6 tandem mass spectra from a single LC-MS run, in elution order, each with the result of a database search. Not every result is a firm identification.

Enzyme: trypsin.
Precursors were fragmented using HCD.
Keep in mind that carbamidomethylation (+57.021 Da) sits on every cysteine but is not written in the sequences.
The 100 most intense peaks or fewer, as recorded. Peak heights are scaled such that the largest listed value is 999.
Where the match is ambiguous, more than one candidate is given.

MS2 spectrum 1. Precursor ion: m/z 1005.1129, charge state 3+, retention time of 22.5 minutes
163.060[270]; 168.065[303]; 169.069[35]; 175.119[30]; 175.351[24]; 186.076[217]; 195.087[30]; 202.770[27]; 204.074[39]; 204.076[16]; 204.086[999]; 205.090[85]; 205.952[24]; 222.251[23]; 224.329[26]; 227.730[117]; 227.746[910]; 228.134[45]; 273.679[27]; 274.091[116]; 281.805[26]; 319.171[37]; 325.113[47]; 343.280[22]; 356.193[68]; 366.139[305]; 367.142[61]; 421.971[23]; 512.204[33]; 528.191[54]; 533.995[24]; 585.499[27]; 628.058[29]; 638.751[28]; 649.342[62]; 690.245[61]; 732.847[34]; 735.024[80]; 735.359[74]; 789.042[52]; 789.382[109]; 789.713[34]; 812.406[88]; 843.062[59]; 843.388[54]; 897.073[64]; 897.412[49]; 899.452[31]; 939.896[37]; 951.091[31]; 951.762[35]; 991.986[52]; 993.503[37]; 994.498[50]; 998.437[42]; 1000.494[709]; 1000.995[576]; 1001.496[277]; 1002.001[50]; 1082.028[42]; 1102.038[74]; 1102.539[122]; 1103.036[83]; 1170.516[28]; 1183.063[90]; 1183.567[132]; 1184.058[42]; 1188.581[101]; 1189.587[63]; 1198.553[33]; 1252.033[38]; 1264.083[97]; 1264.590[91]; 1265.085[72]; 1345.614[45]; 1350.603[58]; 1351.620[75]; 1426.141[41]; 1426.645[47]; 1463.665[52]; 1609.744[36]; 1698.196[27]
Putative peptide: VQQVGHYPPANSSLGSR, glycosylated (about 1216 Da of glycan, composition uncertain), fairly high, 90%
Labelled peaks:
oxonium HexNAc-2H2O: 168.065
oxonium HexNAc-2H2O isotope: 169.069
y1: 175.119
oxonium HexNAc-H2O: 186.076
internal GH: 195.087
oxonium HexNAc: 204.086
oxonium HexNAc isotope: 205.090
b2: 228.134
y3: 319.171
b3: 356.193
oxonium HexHexNAc: 366.139
oxonium HexHexNAc isotope: 367.142
oxonium Hex2HexNAc: 528.191
b6: 649.342
Y2 3+: 735.024
Y2 3+ isotope: 735.359
Y3 3+: 789.042
Y3 3+ isotope: 789.382
Y3 3+ 2nd isotope: 789.713
b7: 812.406
Y4 3+: 843.062
Y5 3+: 897.073
Y5 3+ isotope: 897.412
Y1 2+: 1000.494
Y1 2+ isotope: 1000.995
Y1 2+ 2nd isotope: 1001.496
Y1 2+ 3rd isotope: 1002.001
Y2 2+: 1102.038
Y2 2+ isotope: 1102.539
Y2 2+ 2nd isotope: 1103.036
Y3 2+: 1183.063
Y3 2+ isotope: 1183.567
Y4 2+: 1264.083
Y4 2+ isotope: 1264.590
Y4 2+ 2nd isotope: 1265.085

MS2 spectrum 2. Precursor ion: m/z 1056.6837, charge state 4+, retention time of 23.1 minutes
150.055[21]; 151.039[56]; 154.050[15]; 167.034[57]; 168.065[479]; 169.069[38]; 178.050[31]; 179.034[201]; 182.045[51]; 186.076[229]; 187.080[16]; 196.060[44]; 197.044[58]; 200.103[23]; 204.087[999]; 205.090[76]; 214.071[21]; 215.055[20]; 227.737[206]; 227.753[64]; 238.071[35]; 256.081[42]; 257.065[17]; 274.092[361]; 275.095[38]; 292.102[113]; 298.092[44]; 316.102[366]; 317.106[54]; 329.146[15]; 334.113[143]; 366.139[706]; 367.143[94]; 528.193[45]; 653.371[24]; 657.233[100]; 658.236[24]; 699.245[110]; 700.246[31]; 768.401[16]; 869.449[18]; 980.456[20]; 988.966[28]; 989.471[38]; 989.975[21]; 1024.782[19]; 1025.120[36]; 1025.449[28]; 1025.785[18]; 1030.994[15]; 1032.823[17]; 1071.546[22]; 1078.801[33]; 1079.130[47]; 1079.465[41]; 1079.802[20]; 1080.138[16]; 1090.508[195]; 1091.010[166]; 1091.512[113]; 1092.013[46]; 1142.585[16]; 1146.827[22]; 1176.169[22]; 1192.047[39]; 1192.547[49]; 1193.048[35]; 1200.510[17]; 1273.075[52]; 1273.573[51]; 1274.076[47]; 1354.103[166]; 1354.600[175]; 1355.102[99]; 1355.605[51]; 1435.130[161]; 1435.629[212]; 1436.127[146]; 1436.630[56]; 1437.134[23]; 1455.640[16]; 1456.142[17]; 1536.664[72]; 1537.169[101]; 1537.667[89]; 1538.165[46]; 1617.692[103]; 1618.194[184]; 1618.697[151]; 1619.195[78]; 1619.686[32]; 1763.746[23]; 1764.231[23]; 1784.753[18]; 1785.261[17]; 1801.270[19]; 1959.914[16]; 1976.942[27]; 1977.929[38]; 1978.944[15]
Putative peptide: AQEAGYTN[+2245.7990]ATTTDQHGLAK selected as M+1, fairly high, 90%
Chemical formula: C168H268N32O93 | Monoisotopic mass: 4221.7225 Da | Cleavages seen: 7 of 18 | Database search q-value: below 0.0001
Labelled peaks:
oxonium HexNAc-2H2O: 168.065
oxonium HexNAc-2H2O isotope: 169.069
oxonium HexNAc-H2O: 186.076
oxonium HexNAc-H2O isotope: 187.080
b2: 200.103
oxonium HexNAc: 204.087
oxonium HexNAc isotope: 205.090
oxonium NeuAc-H2O: 274.092
oxonium NeuAc-H2O isotope: 275.095
oxonium NeuAc: 292.102
b3: 329.146
oxonium HexHexNAc: 366.139
oxonium HexHexNAc isotope: 367.143
oxonium Hex2HexNAc: 528.193
y6: 653.371
oxonium HexHexNAcNeuAc: 657.233
oxonium HexHexNAcNeuAc isotope: 658.236
y7: 768.401
y8: 869.449
Y0 2+: 988.966
Y0 2+ isotope: 989.471
Y0 2+ 2nd isotope: 989.975
y10: 1071.546
Y1 2+: 1090.508
Y1 2+ isotope: 1091.010
Y1 2+ 2nd isotope: 1091.512
Y1 2+ 3rd isotope: 1092.013
y11: 1142.585
Y2 2+: 1192.047
Y2 2+ isotope: 1192.547
Y2 2+ 2nd isotope: 1193.048
Y3 2+: 1273.075
Y3 2+ isotope: 1273.573
Y3 2+ 2nd isotope: 1274.076
Y4 2+: 1354.103
Y4 2+ isotope: 1354.600
Y4 2+ 2nd isotope: 1355.102
Y4 2+ 3rd isotope: 1355.605
Y5 2+: 1435.130
Y5 2+ isotope: 1435.629
Y5 2+ 2nd isotope: 1436.127
Y5 2+ 3rd isotope: 1436.630
Y0: 1976.942
Y0 isotope: 1977.929
Y0 2nd isotope: 1978.944

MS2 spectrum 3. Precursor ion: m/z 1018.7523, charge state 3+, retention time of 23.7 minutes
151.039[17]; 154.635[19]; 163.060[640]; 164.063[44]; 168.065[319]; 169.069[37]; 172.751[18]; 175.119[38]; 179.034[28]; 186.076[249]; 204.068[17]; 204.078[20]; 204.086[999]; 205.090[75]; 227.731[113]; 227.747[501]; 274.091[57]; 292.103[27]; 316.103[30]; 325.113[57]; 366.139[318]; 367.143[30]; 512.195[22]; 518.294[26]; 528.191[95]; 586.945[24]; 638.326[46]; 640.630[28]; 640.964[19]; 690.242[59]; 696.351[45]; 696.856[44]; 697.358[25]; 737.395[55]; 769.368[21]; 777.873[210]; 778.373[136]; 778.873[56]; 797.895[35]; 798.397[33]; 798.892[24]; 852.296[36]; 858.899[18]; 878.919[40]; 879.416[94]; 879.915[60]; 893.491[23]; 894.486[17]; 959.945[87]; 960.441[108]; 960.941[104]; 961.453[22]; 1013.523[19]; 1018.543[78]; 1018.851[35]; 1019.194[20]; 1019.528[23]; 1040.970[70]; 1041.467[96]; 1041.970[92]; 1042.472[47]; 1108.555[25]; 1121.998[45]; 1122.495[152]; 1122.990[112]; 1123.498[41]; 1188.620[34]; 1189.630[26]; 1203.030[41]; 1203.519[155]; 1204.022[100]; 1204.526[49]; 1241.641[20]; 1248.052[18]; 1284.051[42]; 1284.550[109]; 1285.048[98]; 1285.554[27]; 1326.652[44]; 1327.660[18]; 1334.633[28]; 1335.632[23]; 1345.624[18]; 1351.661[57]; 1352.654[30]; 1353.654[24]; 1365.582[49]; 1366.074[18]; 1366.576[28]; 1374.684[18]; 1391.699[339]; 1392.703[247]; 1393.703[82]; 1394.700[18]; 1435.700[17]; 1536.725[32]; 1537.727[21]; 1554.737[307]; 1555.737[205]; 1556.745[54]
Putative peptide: ENNTGVVSQTFR, glycosylated (about 1703 Da of glycan, composition uncertain), fairly high, 90%
Labelled peaks:
oxonium HexNAc-2H2O: 168.065
oxonium HexNAc-2H2O isotope: 169.069
y1: 175.119
oxonium HexNAc-H2O: 186.076
oxonium HexNAc: 204.086
oxonium HexNAc isotope: 205.090
oxonium HexHexNAc: 366.139
oxonium HexHexNAc isotope: 367.143
oxonium Hex2HexNAc: 528.191
y5: 638.326
Y3 3+: 640.630
Y3 3+ isotope: 640.964
y6: 737.395
Y1 2+: 777.873
Y1 2+ isotope: 778.373
Y1 2+ 2nd isotope: 778.873
Y2 2+: 879.416
Y2 2+ isotope: 879.915
y8: 893.491
y8 isotope: 894.486
Y5 2+: 1122.495
Y5 2+ isotope: 1122.990
Y5 2+ 2nd isotope: 1123.498
Y0: 1351.661
Y0 isotope: 1352.654
Y0 2nd isotope: 1353.654
Y1: 1554.737
Y1 isotope: 1555.737
Y1 2nd isotope: 1556.745

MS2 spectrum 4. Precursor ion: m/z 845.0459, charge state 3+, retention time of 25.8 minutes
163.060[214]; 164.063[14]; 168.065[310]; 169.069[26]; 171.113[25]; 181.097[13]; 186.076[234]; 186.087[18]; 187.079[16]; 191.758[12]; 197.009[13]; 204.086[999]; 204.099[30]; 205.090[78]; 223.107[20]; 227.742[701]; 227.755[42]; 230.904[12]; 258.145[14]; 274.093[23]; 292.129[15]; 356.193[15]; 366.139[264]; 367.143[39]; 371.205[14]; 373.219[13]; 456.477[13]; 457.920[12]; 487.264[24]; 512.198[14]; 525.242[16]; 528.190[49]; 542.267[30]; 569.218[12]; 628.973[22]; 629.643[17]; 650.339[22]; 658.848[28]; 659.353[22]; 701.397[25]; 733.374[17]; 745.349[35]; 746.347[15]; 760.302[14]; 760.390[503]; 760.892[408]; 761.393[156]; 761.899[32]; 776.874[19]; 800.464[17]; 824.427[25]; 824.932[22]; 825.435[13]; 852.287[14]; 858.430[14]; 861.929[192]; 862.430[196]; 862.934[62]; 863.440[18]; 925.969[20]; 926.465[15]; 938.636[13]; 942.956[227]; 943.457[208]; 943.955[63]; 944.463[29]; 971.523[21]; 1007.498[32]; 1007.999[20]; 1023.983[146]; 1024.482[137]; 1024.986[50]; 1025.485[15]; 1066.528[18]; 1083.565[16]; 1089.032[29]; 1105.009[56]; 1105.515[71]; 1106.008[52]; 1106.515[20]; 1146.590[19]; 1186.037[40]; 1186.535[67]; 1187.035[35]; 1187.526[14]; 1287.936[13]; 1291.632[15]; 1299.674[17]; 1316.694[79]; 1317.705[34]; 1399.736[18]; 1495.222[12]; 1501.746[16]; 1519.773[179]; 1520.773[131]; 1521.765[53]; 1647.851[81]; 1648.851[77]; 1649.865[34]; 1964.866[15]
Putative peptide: GISYQLIGNHSK with an N-glycan of about 1216 Da, composition not settled, fairly high, 90%
Labelled peaks:
oxonium HexNAc-2H2O: 168.065
oxonium HexNAc-2H2O isotope: 169.069
b2: 171.113
oxonium HexNAc-H2O: 186.076
oxonium HexNAc-H2O isotope: 187.079
oxonium HexNAc: 204.086
oxonium HexNAc isotope: 205.090
b3: 258.145
internal YQ: 292.129
oxonium HexHexNAc: 366.139
oxonium HexHexNAc isotope: 367.143
y3: 371.205
y5-NH3: 525.242
oxonium Hex2HexNAc: 528.190
y5: 542.267
Y3 3+: 628.973
Y0 2+: 658.848
Y0 2+ isotope: 659.353
Y1 2+: 760.390
Y1 2+ isotope: 760.892
Y1 2+ 2nd isotope: 761.393
Y1 2+ 3rd isotope: 761.899
Y2 2+: 861.929
Y2 2+ isotope: 862.430
Y2 2+ 2nd isotope: 862.934
Y2 2+ 3rd isotope: 863.440
Y3 2+: 942.956
Y3 2+ isotope: 943.457
Y3 2+ 2nd isotope: 943.955
Y3 2+ 3rd isotope: 944.463
Y4 2+: 1023.983
Y4 2+ isotope: 1024.482
Y4 2+ 2nd isotope: 1024.986
Y4 2+ 3rd isotope: 1025.485
b10-NH3: 1066.528
b10: 1083.565
Y5 2+: 1105.009
Y5 2+ isotope: 1105.515
Y5 2+ 2nd isotope: 1106.008
Y5 2+ 3rd isotope: 1106.515
y10: 1146.590
Y0: 1316.694
Y0 isotope: 1317.705
Y1: 1519.773
Y1 isotope: 1520.773
Y1 2nd isotope: 1521.765

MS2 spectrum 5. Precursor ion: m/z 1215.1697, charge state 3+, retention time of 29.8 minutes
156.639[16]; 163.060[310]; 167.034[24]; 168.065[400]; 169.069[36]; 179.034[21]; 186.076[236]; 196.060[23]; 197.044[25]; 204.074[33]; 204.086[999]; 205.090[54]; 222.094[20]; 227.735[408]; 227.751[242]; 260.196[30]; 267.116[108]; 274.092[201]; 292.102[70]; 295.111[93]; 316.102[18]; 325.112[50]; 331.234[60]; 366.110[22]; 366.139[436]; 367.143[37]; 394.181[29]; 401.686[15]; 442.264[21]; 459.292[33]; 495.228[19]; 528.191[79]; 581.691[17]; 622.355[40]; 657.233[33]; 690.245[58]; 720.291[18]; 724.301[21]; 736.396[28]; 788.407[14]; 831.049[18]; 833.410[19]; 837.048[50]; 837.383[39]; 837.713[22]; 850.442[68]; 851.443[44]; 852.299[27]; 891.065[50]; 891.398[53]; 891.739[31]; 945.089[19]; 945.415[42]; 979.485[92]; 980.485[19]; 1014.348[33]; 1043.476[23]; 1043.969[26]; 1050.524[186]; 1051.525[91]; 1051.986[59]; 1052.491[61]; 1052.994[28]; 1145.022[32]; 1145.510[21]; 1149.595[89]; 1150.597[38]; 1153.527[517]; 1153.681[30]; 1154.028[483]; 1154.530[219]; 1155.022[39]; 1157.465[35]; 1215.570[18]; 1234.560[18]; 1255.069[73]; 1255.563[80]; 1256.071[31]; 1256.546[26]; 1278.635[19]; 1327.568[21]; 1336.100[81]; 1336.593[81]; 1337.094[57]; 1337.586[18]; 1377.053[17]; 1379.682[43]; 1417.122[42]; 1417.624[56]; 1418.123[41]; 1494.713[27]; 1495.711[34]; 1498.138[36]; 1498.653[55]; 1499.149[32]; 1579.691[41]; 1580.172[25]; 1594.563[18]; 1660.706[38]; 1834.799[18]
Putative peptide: MYVTNDTEVAENNYQALK plus an N-glycan near 1541 Da; its composition is open, fairly high, 90%
Labelled peaks:
oxonium HexNAc-2H2O: 168.065
oxonium HexNAc-2H2O isotope: 169.069
oxonium HexNAc-H2O: 186.076
oxonium HexNAc: 204.086
oxonium HexNAc isotope: 205.090
y2: 260.196
a2: 267.116
b2: 295.111
y3: 331.234
oxonium HexHexNAc: 366.139
oxonium HexHexNAc isotope: 367.143
b3: 394.181
y4-NH3: 442.264
y4: 459.292
b4: 495.228
oxonium Hex2HexNAc: 528.191
y5: 622.355
b6: 724.301
y6: 736.396
y7-NH3: 833.410
Y2 3+: 837.048
Y2 3+ isotope: 837.383
Y2 3+ 2nd isotope: 837.713
y7: 850.442
y7 isotope: 851.443
Y3 3+: 891.065
Y3 3+ isotope: 891.398
Y3 3+ 2nd isotope: 891.739
Y4 3+: 945.089
y8: 979.485
y8 isotope: 980.485
y9: 1050.524
y9 isotope: 1051.525
Y0 2+: 1051.986
Y0 2+ isotope: 1052.491
Y0 2+ 2nd isotope: 1052.994
y10: 1149.595
y10 isotope: 1150.597
Y1 2+: 1153.527
Y1 2+ isotope: 1154.028
Y1 2+ 2nd isotope: 1154.530
Y1 2+ 3rd isotope: 1155.022
Y2 2+: 1255.069
Y2 2+ isotope: 1255.563
Y2 2+ 2nd isotope: 1256.071
y11: 1278.635
Y3 2+: 1336.100
Y3 2+ isotope: 1336.593
Y3 2+ 2nd isotope: 1337.094
Y3 2+ 3rd isotope: 1337.586
y12: 1379.682
Y4 2+: 1417.122
Y4 2+ isotope: 1417.624
Y4 2+ 2nd isotope: 1418.123
y13: 1494.713
y13 isotope: 1495.711
Y5 2+: 1498.138

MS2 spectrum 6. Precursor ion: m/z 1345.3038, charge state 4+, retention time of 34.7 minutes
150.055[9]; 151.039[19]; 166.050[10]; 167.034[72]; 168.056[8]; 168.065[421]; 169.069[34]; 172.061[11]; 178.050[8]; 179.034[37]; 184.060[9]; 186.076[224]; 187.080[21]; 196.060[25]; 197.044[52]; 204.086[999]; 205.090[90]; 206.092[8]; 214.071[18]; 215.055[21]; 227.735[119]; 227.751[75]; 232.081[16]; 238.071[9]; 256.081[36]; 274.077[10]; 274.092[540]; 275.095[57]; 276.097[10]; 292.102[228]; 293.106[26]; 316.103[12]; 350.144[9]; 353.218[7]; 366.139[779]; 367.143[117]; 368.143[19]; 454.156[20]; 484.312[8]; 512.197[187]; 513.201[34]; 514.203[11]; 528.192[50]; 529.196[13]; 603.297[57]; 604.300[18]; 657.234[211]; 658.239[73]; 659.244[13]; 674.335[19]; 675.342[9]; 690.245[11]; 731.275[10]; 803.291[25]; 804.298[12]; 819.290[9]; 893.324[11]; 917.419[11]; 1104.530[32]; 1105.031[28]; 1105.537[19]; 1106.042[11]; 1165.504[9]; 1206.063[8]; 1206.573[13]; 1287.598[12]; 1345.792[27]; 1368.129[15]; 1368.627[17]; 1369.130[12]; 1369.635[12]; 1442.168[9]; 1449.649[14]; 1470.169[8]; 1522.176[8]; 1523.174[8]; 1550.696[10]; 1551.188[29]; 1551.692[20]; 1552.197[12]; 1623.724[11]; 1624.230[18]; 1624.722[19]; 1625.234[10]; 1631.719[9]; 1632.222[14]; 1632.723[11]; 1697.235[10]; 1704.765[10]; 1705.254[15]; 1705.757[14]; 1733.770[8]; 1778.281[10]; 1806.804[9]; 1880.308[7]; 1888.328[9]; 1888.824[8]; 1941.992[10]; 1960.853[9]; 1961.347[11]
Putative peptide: unidentified